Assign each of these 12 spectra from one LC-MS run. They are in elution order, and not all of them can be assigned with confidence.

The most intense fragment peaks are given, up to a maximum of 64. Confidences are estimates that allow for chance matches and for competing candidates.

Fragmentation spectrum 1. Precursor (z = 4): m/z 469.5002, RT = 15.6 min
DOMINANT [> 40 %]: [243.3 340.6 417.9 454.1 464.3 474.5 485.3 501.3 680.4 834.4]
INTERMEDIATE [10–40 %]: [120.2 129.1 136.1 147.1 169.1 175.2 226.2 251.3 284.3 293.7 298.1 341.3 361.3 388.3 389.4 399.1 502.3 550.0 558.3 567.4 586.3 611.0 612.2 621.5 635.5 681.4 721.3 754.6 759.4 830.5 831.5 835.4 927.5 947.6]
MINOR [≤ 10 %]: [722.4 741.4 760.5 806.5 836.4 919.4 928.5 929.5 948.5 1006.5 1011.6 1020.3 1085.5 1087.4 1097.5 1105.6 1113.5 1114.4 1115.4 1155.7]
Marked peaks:
* 147.1 = y1 +K
* 501.3 = y4 +PKE
* 759.4 = y6 +EE
* 830.5 = y7 +A
* 927.5 = y8 +P
* 464.3 = y8++
* 399.1 = y11+++ +PGL
* 251.3 = b2 +IH
* 680.4 = b6
* 340.6 = b6++
* 834.4 = b8 +PG
* 417.9 = b8++
* 947.6 = b9 +L
* 474.5 = b9++
* 558.3 = b11++ +PA
* 129.1 = y1-H2O
* 741.4 = y6-H2O
* 806.5 = a8
* 681.4 = b6 M+1
* 831.5 = y7 M+1
* 835.4 = b8 M+1
* 928.5 = y8 M+1
* 948.5 = b9 M+1
Candidates:
1. IHRASDPGLPAEEPKEK selected as M+1 (prob. 99%)
Explained intensity: 54%
Protein match: Multifunctional protein CAD (CAD, P27708)
Position in protein: 1855-1871
Residues the ladder does not order: I1-H2, R3-D6, P7-G8, P14-E16

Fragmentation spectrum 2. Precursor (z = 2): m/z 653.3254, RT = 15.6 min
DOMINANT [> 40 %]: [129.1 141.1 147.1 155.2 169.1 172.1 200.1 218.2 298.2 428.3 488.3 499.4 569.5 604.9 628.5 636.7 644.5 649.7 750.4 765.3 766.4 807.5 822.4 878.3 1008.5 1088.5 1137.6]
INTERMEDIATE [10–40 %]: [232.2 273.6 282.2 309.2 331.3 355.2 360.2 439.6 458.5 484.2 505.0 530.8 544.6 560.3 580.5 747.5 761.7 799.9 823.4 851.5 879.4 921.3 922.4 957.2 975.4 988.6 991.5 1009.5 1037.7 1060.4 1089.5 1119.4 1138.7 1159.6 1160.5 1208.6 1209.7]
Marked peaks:
* 147.1 = y1 +K
* 218.2 = y2 +A
* 331.3 = y3 +I
* 428.3 = y4 +P
* 499.4 = y5 +A
* 628.5 = y6 +E
* 765.3 = y7 +H
* 822.4 = y8 +G
* 1008.5 = y10 +GE
* 505.0 = y10++
* 1137.6 = y11 +E
* 569.5 = y11++
* 1208.6 = y12 +A
* 604.9 = y12++
* 169.1 = b2 +PA
* 298.2 = b3 +E
* 355.2 = b4 +G
* 484.2 = b5 +E
* 878.3 = b9
* 975.4 = b10 +P
* 1088.5 = b11 +I
* 1159.6 = b12 +A
* 129.1 = y1-H2O
* 200.1 = y2-H2O
* 991.5 = y10-NH3
* 141.1 = a2
* 644.5 = p-H2O++
* 823.4 = y8 M+1
* 879.4 = b9 M+1
* 1009.5 = y10 M+1
* 1089.5 = b11 M+1
* 1138.7 = y11 M+1
* 1160.5 = b12 M+1
* 1209.7 = y12 M+1
Candidates:
1. PAEGEGHEAPIAK (prob. 99%)
Precursor mass error: +0.1 ppm
Explained intensity: 62%
Protein match: SH3 and PX domain-containing protein 2A (SH3PXD2A, Q5TCZ1)
Position in protein: 363-375
Residues the ladder does not order: none

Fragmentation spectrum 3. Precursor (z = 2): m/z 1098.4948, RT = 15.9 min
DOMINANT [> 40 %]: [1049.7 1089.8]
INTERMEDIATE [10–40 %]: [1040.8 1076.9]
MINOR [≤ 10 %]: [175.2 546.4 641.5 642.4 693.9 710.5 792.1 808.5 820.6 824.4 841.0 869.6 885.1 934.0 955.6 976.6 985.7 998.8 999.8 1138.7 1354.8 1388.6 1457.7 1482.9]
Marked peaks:
* 641.5 = y5
* 808.5 = y6 +S(ph)
* 1138.7 = y9 +SQD
* 841.0 = y15++
* 869.6 = y16++ +G
* 934.0 = y17++ +E
* 998.8 = y18++ +E
* 1388.6 = b14
* 710.5 = y6-H3PO4
* 1040.8 = y9-H3PO4
* 820.6 = y16-H3PO4++
* 885.1 = y17-H3PO4++
* 824.4 = b9-H2O
* 1457.7 = b15-H3PO4
* 976.6 = b19-H3PO4++
* 1049.7 = p-H3PO4++
* 1089.8 = p-H2O++
* 642.4 = y5 M+1
Candidates:
1. EAEEGPTGASESQDS(ph)PRKLK (prob. 95%)
Precursor mass error: +0.3 ppm
Explained intensity: 86%
Protein match: SH3 and PX domain-containing protein 2A (SH3PXD2A, Q5TCZ1)
Position in protein: 533-552
Residues the ladder does not order: E1-A2, P6-E11, S12-D14, P16-K20

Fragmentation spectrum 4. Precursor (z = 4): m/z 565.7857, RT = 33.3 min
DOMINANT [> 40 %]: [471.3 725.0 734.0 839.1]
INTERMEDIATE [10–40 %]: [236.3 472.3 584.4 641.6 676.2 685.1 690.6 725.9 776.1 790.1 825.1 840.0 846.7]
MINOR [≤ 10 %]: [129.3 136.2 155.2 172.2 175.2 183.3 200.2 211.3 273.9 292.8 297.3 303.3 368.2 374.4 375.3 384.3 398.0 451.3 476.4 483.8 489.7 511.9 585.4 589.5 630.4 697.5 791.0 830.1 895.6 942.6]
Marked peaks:
* 175.2 = y1 +R
* 303.3 = y2 +Q
* 374.4 = y3 +A
* 471.3 = y4 +P
* 236.3 = y4++
* 584.4 = y5 +L
* 292.8 = y5++
* 697.5 = y6 +L
* 398.0 = y7++ +P
* 589.5 = b11++
* 690.6 = b13++ +SD
* 734.0 = b14++ +S
* 839.1 = b16++ +PL
* 511.9 = b10-H3PO4++
* 641.6 = b13-H3PO4++
* 685.1 = b14-H3PO4++
* 725.0 = b14-H2O++
* 790.1 = b16-H3PO4++
* 830.1 = b16-H2O++
* 846.7 = b17-H3PO4++
* 375.3 = y3 M+1
* 472.3 = y4 M+1
* 585.4 = y5 M+1
Candidates:
1. GRLAERAAS(ph)QGSDSPLLPAQR (prob. 65%)
2. GRLAERAASQGS(ph)DSPLLPAQR (prob. 10%)
3. GRLAERAASQGSDS(ph)PLLPAQR (prob. 10%)
Same sequence; the site is what is uncertain.
Protein match: SH3 and PX domain-containing protein 2A (SH3PXD2A, Q5TCZ1)
Position in protein: 1030-1050

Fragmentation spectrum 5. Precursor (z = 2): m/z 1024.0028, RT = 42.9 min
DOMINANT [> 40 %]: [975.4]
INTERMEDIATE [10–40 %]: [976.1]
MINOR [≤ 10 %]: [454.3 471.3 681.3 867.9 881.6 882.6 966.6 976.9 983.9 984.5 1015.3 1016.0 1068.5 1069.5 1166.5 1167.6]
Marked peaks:
* 471.3 = y4
* 881.6 = y8
* 1166.5 = b11
* 681.3 = b7-H3PO4
* 1068.5 = b11-H3PO4
* 975.4 = p-H3PO4++
* 1015.3 = p-H2O++
* 882.6 = y8 M+1
* 1069.5 = b11-H3PO4 M+1
Candidates:
1. LAERAAS(ph)QGSDSPLLPAQR (prob. 50%)
2. LAERAASQGS(ph)DSPLLPAQR (prob. 30%)
3. something unlisted (prob. 20%)
Same sequence; the site is what is uncertain.
Protein match: SH3 and PX domain-containing protein 2A (SH3PXD2A, Q5TCZ1)
Position in protein: 1032-1050

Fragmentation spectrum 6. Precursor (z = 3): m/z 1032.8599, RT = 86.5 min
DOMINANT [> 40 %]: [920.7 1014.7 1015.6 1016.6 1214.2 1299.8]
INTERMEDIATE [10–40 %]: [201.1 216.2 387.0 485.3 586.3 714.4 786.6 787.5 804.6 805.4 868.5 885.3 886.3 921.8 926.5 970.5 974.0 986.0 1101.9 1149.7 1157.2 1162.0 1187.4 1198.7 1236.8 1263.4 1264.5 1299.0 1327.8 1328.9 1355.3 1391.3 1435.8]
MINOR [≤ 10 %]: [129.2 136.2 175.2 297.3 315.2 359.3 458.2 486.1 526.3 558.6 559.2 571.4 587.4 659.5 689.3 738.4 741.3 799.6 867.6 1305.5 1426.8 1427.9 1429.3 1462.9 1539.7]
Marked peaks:
* 175.2 = y1 +R
* 559.2 = y4 +VRE
* 1149.7 = y10
* 787.5 = y14++
* 558.6 = y15+++ +V
* 885.3 = y16++ +P
* 920.7 = y17++ +A
* 970.5 = y18++ +V
* 1214.2 = y22++
* 1391.3 = y26++
* 201.1 = b2 +LS
* 571.4 = b6
* 799.6 = b8 +VE
* 1327.8 = b13
* 867.6 = b17++
* 359.3 = a4
* 1328.9 = b13 M+1
Candidates:
1. LSDALAVEDDQVAPVPLN(deam)VVETSSSVRER (prob. 30%)
2. LSDALAVEDDQ(deam)VAPVPLNVVETSSSVRER (prob. 5%)
3. something unlisted (prob. 65%)
Same sequence; the site is what is uncertain.

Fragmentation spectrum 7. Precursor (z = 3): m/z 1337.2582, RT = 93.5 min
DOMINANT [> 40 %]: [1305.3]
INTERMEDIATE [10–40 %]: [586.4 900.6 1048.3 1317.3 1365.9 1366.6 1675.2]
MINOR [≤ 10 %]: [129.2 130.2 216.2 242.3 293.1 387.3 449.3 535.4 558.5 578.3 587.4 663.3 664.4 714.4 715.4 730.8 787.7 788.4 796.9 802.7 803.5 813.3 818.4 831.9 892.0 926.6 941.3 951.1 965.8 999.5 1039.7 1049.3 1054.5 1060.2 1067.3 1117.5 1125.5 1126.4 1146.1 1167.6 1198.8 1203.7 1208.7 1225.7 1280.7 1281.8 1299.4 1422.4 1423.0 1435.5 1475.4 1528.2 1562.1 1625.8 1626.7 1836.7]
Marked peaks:
* 558.5 = y10++
* 730.8 = y13++ +SEE
* 787.7 = y14++ +L
* 1048.3 = y18++
* 1281.8 = y22++
* 1317.3 = y23++ +A
* 1365.9 = y24++ +P
* 1422.4 = y25++ +I
* 1625.8 = y28++ +EYD
* 242.3 = b2 +LK
* 663.3 = b5 +YEE
* 1167.6 = b9
* 1280.7 = b10 +I
* 999.5 = y18-H3PO4++
* 1039.7 = y18-H2O++
* 387.3 = b3-H2O
* 1562.1 = b27-H3PO4++
* 1203.7 = b32-H3PO4+++
* 900.6 = b15++ or y16++
Candidates:
1. LKYEEPEYDIPAFGFDS(ph)EPELSEEPVEDRASGER (prob. 85%)
2. something unlisted (prob. 15%)
Precursor mass error: +1.5 ppm
Explained intensity: 28%
Protein match: SH3 and PX domain-containing protein 2A (SH3PXD2A, Q5TCZ1)
Position in protein: 551-584
Residues the ladder does not order: L1-K2, Y3-E5, E7-D9, F13-D16, S17-E20, S22-E24, P25-R34

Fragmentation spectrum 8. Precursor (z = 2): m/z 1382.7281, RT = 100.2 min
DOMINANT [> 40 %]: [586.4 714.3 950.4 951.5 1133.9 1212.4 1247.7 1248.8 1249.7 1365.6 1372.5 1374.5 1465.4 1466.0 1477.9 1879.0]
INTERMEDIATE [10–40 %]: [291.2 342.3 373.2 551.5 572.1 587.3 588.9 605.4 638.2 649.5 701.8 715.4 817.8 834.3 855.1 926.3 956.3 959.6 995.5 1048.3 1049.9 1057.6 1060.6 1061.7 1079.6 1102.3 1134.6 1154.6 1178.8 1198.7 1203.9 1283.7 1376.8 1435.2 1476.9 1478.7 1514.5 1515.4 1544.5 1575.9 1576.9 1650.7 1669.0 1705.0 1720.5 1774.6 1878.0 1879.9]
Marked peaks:
* 373.2 = y3 +TPR
* 950.4 = y8
* 1247.7 = y11 +PTV
* 1476.9 = y13 +TQ
* 1575.9 = y14 +V
* 342.3 = b3 +LLD
* 1060.6 = b10
* 605.4 = a6
* 1248.8 = y11 M+1
Candidates:
1. LLDFGSLSNLQVTQPTVGMNFKTPR selected as M+1 (prob. 35%)
2. LLDFGSLSNLQVTQ(deam)PTVGMNFKTPR (prob. 25%)
3. LLDFGSLSNLQVTQPTVGMN(deam)FKTPR (prob. 15%)
4. something unlisted (prob. 25%)

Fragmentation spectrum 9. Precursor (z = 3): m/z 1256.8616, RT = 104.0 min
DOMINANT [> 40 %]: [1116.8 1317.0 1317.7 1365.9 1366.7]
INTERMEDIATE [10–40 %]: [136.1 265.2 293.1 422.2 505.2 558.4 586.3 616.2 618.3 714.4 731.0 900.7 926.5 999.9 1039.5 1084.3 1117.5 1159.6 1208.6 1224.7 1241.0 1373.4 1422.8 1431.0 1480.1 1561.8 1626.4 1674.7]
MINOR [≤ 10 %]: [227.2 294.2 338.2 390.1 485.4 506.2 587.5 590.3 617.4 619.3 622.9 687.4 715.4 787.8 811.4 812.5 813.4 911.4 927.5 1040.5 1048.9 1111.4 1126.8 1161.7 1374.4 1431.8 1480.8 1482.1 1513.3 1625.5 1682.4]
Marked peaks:
* 338.2 = y6++
* 558.4 = y10++
* 622.9 = y11++ +E
* 687.4 = y12++ +E
* 731.0 = y13++ +S
* 900.7 = y16++ +PEL
* 1317.0 = y23++
* 1365.9 = y24++ +P
* 1480.1 = y26++ +DI
* 1116.8 = y29+++ +PEY
* 293.1 = b2 +YE
* 422.2 = b3 +E
* 811.4 = b6 +PEY
* 926.5 = b7 +D
* 1039.5 = b8 +I
* 1431.0 = y26-H3PO4++
* 265.2 = a2
* 1373.4 = y25-H3PO4++ or y12
* 1224.7 = p-H3PO4+++
* 136.1 = immonium Y
* 927.5 = b7 M+1
* 1040.5 = b8 M+1
Candidates:
1. YEEPEYDIPAFGFDS(ph)EPELSEEPVEDRASGER (prob. 85%)
2. something unlisted (prob. 15%)
Precursor mass error: -1.2 ppm
Explained intensity: 49%
Protein match: SH3 and PX domain-containing protein 2A (SH3PXD2A, Q5TCZ1)
Position in protein: 553-584
Residues the ladder does not order: Y1-E2, P4-Y6, A10-E16, P17-L19, P23-D26, R27-R32

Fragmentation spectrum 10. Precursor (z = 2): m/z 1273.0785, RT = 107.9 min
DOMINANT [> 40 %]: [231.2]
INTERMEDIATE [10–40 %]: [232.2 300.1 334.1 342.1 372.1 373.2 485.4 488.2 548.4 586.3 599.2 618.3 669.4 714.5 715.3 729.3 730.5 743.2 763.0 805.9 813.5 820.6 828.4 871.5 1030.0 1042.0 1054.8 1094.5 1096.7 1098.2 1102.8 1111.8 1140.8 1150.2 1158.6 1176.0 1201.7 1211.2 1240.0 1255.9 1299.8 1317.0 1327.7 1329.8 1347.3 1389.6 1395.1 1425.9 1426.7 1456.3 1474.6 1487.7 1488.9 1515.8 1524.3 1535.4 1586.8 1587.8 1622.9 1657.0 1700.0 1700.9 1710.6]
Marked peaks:
* 231.2 = y2 +PD
* 488.2 = y4 +EQ
* 334.1 = b3 +FGE
* 1487.7 = b13
* 1586.8 = b14 +V
* 1700.0 = b15 +L
* 342.1 = y3-NH3
* 548.4 = a5
* 828.4 = y14++ or y7-H2O
* 1488.9 = b13 M+1
Candidates:
1. FGELEGWAPSHYLVLDENEQPD (prob. 50%)
2. something unlisted (prob. 50%)

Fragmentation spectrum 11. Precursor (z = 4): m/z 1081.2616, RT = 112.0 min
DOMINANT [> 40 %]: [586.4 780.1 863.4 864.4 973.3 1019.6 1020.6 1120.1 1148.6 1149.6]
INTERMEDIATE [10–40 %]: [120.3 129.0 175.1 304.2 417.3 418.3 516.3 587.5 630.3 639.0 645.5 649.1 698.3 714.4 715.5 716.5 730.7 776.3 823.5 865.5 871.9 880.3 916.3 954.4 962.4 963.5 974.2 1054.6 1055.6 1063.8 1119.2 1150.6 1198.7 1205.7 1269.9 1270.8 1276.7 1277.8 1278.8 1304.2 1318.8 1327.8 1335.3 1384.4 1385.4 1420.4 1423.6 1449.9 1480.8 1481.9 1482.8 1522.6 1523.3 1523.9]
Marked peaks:
* 175.1 = y1 +R
* 304.2 = y2 +E
* 417.3 = y3 +L
* 516.3 = y4 +V
* 645.5 = y5 +E
* 863.4 = y7 +SM
* 962.4 = y8 +V
* 1019.6 = y9 +G
* 1148.6 = y10 +E
* 1276.7 = y11 +Q
* 639.0 = y11++
* 1423.6 = y12 +F
* 1480.8 = y13 +G
* 1198.7 = y32+++
* 954.4 = b8
* 649.1 = b11++ +KDV
* 730.7 = b12++ +Y
* 780.1 = b13++ +V
* 880.3 = b15++ +SI
* 973.3 = b17++ +AD
* 1119.2 = b19++ +YE
* 1269.9 = b22++ +GDE
* 1420.4 = b25++ +ETA
* 1522.6 = b27++ +GF
* 1120.1 = b30+++ +QEG
* 776.3 = y6 or y14++
* 823.5 = b14++ or b7-H2O
* 1054.6 = b18++ or a9
* 120.3 = immonium F
* 864.4 = y7 M+1
* 963.5 = y8 M+1
* 1020.6 = y9 M+1
* 1149.6 = y10 M+1
* 1481.9 = y13 M+1
Candidates:
1. SQFIHNNLKDVYVSIADYEGDEETAGFQEGVSMEVLER selected as M+3 (prob. 98%)
Explained intensity: 62%
Protein match: SH3 and PX domain-containing protein 2A (SH3PXD2A, Q5TCZ1)
Position in protein: 1066-1103
Residues the ladder does not order: S1-N6, N7-L8, K9-V11, S14-I15, A16-D17, Y18-E19, G20-E22, E23-A25, S32-M33

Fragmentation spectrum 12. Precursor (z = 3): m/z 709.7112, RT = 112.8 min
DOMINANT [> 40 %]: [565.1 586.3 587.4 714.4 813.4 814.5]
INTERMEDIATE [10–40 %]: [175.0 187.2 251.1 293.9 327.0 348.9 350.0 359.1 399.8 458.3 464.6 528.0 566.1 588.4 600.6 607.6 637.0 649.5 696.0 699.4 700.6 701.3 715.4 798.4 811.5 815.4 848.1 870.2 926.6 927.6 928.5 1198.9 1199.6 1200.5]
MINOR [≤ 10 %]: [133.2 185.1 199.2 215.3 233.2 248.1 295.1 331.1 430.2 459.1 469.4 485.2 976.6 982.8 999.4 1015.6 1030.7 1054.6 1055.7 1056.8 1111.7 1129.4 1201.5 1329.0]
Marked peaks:
* 175.0 = y1 +R
* 1015.6 = y10
* 813.4 = y16++
* 999.4 = y20++
* 331.1 = b3 +ENS
* 430.2 = b4 +V
* 926.6 = b9
* 1054.6 = b10 +Q
* 1111.7 = b11 +G
* 976.6 = b20++
* 528.0 = b10++ or y11-H2O++
Candidates:
1. ENSVAVKVVQGPAGGDN(deam)SKLR selected as M+1 (prob. 45%)
2. EN(deam)SVAVKVVQGPAGGDNSKLR selected as M+1 (prob. 10%)
3. something unlisted (prob. 45%)

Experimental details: The sample comes from Homo sapiens. Interactome study of the invadopodia scaffold protein TKS5 (SH3PXD2A) in MDA-MB-231 breast cancer cells plated for 90 min on fibrillar type I collagen. Anti-GFP immunoprecipitates from cells stably expressing TKS5-GFP were compared with those from parental cells not expressing TKS5-GFP, in biological triplicate. Recorded for this sample: strain: MDA-MB-231; material: cell lysate; treatment: plated on fibrillar type I collagen; time: 90 min on collagen; extract: anti-GFP immunoprecipitation (GFP-Trap), on-bead digest. The proteins were cleaved with trypsin. Fragmentation: HCD; instrument: Orbitrap Fusion. The fragment scans are low resolution (about ±0.5 m/z).